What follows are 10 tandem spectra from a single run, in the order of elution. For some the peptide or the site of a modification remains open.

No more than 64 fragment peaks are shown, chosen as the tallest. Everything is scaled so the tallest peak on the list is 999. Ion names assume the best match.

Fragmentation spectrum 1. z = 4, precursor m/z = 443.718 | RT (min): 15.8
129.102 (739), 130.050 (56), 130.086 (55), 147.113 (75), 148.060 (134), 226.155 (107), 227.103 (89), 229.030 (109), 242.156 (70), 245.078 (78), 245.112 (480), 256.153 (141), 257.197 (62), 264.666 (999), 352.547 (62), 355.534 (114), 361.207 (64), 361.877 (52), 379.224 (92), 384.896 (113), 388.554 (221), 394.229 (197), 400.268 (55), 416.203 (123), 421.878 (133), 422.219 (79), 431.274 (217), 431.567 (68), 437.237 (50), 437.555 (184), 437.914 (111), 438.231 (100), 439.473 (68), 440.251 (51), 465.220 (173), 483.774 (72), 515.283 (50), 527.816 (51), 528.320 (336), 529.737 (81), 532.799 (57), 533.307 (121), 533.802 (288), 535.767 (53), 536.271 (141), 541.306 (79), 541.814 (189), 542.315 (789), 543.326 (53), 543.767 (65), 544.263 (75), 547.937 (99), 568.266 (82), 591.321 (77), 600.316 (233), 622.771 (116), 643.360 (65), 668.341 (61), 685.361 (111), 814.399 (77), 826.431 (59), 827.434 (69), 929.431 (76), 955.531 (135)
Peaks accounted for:
- 431.274: y3
- 528.320: y4
- 264.666: y4^2
- 643.360: y5
- 422.219: y7^2
- 544.263: y9^2
- 685.361: b6
- 814.399: b7
- 929.431: b8
- 465.220: b8^2
- 529.737: b9^2
- 622.771: b11^2
- 130.050: y1-17
- 256.153: y4-17^2
- 668.341: b6-17
Sequences that fit: {"KRAAEEEDEADPKRQ": 0.99}
PTMs: none; Intensity explained: 29%

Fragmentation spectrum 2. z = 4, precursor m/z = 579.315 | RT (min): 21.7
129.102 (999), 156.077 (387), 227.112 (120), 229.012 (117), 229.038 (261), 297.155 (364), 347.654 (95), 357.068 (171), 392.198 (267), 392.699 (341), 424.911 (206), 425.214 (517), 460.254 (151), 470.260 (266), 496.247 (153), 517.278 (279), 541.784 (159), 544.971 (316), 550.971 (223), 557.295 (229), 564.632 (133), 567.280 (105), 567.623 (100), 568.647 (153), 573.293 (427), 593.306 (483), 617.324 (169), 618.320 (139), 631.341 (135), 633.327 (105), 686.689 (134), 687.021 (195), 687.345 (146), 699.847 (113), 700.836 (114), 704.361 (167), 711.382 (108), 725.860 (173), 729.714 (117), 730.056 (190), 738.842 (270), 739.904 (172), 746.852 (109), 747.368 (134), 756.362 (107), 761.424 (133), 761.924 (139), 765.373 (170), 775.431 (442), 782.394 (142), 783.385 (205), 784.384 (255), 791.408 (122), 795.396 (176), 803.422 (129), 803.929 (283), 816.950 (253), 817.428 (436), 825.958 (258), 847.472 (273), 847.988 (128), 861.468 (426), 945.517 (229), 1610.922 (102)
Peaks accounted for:
- 156.077: y1
- 227.112: y2
- 425.214: y4
- 496.247: y5
- 593.306: y6
- 297.155: y6^2
- 686.689: y22^3
- 129.102: b2^2
- 739.904: b15^2
- 775.431: b16^2
- 825.958: b17^2
- 550.971: b17^3
- 861.468: b18^2
- 945.517: b20^2
- 747.368: y8-18
- 782.394: b8-17
- 816.950: b17-18^2
- 817.428: b17-17^2
- 687.021: y22^3 iso1
Sequences that fit: {"KKLEGGGERRGAPAAATAPAPTAH": 0.90}
PTMs: none; Intensity explained: 43%

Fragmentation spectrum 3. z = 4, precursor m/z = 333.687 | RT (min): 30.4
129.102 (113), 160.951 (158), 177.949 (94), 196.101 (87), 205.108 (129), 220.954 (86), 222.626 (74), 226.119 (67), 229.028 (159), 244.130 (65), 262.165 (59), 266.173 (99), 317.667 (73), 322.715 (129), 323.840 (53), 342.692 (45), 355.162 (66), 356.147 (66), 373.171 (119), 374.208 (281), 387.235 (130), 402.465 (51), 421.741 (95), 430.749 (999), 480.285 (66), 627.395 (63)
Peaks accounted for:
- 322.715: y5^2
- 387.235: y6^2
- 430.749: y7^2
- 480.285: y8^2
- 244.130: b2
- 373.171: b3
- 627.395: y5-17
- 421.741: y7-18^2
- 226.119: b2-18
- 355.162: b3-18
- 356.147: b3-17
Sequences that fit: {"KDEVSESRRLL": 0.99}
PTMs: none; Intensity explained: 54%

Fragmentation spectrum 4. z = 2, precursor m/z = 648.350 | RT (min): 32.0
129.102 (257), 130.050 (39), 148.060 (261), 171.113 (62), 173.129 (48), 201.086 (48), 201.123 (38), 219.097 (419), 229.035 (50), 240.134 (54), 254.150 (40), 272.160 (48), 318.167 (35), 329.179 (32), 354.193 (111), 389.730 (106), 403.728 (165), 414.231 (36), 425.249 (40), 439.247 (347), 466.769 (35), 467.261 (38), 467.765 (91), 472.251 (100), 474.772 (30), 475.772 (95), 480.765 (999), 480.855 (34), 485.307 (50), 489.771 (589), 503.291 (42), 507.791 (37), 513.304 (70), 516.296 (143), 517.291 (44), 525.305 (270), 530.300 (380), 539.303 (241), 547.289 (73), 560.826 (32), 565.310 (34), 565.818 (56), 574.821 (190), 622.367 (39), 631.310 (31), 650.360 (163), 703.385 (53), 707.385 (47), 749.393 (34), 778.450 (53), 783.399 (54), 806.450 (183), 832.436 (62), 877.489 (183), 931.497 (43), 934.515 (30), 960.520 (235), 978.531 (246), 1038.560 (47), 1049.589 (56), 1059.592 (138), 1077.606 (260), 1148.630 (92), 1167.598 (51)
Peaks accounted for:
- 148.060: y1
- 219.097: y2
- 318.167: y3
- 783.399: y8
- 1038.560: y11
- 1167.598: y12
- 414.231: b4
- 513.304: b5
- 650.360: b6
- 707.385: b7
- 354.193: b7^2
- 806.450: b8
- 403.728: b8^2
- 877.489: b9
- 439.247: b9^2
- 978.531: b10
- 489.771: b10^2
- 1077.606: b11
- 539.303: b11^2
- 1148.630: b12
- 574.821: b12^2
- 130.050: y1-18
- 201.086: y2-18
- 240.134: b2-18
- 960.520: b10-18
- 480.765: b10-18^2
- 1059.592: b11-18
- 530.300: b11-18^2
- 565.818: b12-18^2
- 485.307: a5
- 622.367: a6
- 778.450: a8
- 171.113: internal VA
- 173.129: internal TV-28
- 201.123: internal TV
- 254.150: internal VAT-18
- 272.160: internal VAT
- 329.179: internal GVAT
Sequences that fit: {"KEGVVHGVATVAE": 0.99}
PTMs: none; Intensity explained: 77%

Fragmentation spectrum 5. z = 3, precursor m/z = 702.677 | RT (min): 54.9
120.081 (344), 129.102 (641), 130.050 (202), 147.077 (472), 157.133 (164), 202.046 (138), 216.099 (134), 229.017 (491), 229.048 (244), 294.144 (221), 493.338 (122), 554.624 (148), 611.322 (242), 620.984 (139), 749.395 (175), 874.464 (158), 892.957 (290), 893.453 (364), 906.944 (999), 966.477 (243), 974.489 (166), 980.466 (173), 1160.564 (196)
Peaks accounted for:
- 147.077: y1
- 294.144: y2
- 749.395: b12^2
- 906.944: b14^2
- 980.466: b15^2
- 130.050: y1-17
- 120.081: immonium F
Sequences that fit: {"KTRQVC(+57.02)PLDNREWEFQ": 0.60}

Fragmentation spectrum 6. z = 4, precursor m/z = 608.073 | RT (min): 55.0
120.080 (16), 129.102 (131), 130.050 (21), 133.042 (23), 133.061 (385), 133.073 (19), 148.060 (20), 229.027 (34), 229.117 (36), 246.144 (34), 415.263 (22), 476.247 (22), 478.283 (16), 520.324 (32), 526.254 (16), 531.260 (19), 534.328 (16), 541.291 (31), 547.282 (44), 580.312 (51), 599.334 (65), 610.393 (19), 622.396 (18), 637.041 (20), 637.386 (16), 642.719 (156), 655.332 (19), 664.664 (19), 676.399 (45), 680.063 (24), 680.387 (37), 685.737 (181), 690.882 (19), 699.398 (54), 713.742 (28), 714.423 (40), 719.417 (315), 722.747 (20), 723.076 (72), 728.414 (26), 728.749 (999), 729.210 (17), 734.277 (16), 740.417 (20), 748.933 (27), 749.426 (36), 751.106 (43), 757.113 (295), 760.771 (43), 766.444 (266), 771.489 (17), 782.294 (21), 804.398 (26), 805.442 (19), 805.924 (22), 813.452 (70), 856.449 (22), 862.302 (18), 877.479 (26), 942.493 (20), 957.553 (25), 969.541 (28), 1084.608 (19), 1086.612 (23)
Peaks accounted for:
- 476.247: y4
- 547.282: y5
- 699.398: b13^2
- 748.933: b14^2
- 813.452: b15^2
- 877.479: b16^2
- 690.882: b13-17^2
- 740.417: b14-17^2
Sequences that fit: {"KERLAALSSRVGEVEQEAETAR": 0.90}
PTMs: none; Intensity explained: 7%

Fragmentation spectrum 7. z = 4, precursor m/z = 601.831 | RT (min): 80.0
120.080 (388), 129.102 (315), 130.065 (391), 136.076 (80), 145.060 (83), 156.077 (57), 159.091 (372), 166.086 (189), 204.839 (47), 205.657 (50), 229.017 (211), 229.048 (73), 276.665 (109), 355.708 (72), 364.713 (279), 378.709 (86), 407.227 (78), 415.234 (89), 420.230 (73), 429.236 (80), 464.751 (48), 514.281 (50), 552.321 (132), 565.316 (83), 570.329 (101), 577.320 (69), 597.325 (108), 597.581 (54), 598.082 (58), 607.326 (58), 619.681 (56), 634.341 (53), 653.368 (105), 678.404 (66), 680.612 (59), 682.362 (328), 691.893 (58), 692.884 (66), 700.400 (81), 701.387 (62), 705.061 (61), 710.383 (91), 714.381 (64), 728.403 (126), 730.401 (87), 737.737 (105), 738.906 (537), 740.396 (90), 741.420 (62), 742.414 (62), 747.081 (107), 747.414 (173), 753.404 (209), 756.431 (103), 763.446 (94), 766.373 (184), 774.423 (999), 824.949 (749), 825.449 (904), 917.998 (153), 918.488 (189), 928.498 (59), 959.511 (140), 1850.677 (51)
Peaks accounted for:
- 166.086: y1
- 766.373: y6
- 682.362: y12^2
- 738.906: y13^2
- 774.423: y14^2
- 824.949: y15^2
- 917.998: y16^2
- 570.329: b5
- 378.709: b6^2
- 429.236: b7^2
- 928.498: b8
- 464.751: b8^2
- 763.446: b14^2
- 747.081: b20^3
- 730.401: y13-17^2
- 959.511: y17-18^2
- 552.321: b5-18
- 276.665: b5-18^2
- 420.230: b7-18^2
- 634.341: b11-17^2
- 597.325: parent-18^4
- 597.581: parent-17^4
- 120.080: immonium F
- 159.091: immonium W
- 747.414: b20^3 iso1
- 825.449: y15^2 iso1
Sequences that fit: {"KRSPTWTALSRIAGLC(+57.02)NRAVF": 0.90}
PTMs: carbamidomethylation on C16; Intensity explained: 62%

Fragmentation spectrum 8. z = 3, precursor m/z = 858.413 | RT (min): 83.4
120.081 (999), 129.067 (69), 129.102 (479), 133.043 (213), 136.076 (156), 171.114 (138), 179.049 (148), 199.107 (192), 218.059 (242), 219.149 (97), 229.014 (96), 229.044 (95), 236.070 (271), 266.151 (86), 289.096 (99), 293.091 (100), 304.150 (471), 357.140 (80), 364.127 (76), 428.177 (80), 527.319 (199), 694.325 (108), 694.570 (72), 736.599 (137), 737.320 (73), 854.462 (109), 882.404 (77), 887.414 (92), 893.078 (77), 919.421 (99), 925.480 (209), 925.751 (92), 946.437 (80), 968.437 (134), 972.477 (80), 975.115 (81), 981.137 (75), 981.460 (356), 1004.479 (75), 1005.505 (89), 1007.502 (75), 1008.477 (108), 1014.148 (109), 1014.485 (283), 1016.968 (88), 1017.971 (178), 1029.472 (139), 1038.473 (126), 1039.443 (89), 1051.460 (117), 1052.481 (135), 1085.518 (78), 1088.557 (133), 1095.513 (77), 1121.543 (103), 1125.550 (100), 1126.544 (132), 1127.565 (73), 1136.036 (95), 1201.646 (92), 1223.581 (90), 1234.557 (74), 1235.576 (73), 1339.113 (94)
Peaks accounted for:
- 304.150: y3
- 527.319: b5
- 854.462: b8
- 1088.557: b10
- 1201.646: b11
- 1039.443: y10-18
- 199.107: b4-17^2
- 1126.544: b21-18^2
- 136.076: immonium Y
Sequences that fit: {"KDLGLPTEAYISVEEVHDDGTPTS": 0.60}

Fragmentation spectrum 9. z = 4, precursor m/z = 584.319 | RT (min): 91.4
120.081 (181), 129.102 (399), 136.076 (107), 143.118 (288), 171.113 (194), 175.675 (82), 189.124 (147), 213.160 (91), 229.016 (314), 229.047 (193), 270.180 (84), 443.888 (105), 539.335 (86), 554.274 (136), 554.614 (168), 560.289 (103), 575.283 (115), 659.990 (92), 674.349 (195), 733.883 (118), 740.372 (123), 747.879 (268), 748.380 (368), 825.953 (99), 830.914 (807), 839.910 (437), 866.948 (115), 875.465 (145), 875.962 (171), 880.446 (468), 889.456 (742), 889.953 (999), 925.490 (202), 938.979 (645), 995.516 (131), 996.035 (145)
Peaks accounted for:
- 189.124: y2
- 674.349: b11^2
- 747.879: b12^2
- 839.910: b14^2
- 560.289: b14^3
- 889.456: b15^2
- 938.979: b16^2
- 995.516: b17^2
- 171.113: y2-18
- 830.914: b14-18^2
- 880.446: b15-18^2
- 213.160: internal VL
- 270.180: internal LVG
- 120.081: immonium F
- 136.076: immonium Y
- 748.380: b12^2 iso1
- 889.953: b15^2 iso1
Sequences that fit: {"KTRTFYGLHQDFPSVVLVGLG": 0.90}
PTMs: none; Intensity explained: 66%

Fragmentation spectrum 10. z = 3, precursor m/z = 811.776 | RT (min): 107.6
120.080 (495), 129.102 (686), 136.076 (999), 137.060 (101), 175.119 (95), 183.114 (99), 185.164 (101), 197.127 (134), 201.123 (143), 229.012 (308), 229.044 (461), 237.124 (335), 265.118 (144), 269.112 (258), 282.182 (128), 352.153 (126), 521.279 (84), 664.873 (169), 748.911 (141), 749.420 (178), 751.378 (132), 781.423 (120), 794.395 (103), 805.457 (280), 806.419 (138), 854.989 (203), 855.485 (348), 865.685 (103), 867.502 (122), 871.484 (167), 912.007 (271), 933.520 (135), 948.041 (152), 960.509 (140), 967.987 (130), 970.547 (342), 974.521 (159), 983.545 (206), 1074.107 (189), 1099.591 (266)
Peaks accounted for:
- 269.112: y2
- 871.484: b7
- 970.547: b8
- 1099.591: b9
- 664.873: b11^2
- 748.911: b13^2
- 805.457: b14^2
- 854.989: b15^2
- 912.007: b16^2
- 352.153: y3-18
- 806.419: y8-18
- 974.521: b18-17^2
- 1074.107: b20-18^2
- 183.114: internal VT-18
- 201.123: internal VT
- 237.124: internal TY-28
- 265.118: internal TY
- 282.182: internal PAL
- 120.080: immonium F
- 136.076: immonium Y
- 749.420: b13^2 iso1
- 855.485: b15^2 iso1
Sequences that fit: {"(+42.01)-AQFVRNLVEKTPALVNAAVTYS": 0.90}
PTMs: acetylation on the N-terminus; Intensity explained: 63%

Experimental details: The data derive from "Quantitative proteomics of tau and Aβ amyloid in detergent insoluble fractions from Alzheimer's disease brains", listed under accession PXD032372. Derived from Homo sapiens. Enzymatic digestion was performed using Lys-N. Instrument: Orbitrap Eclipse, HCD.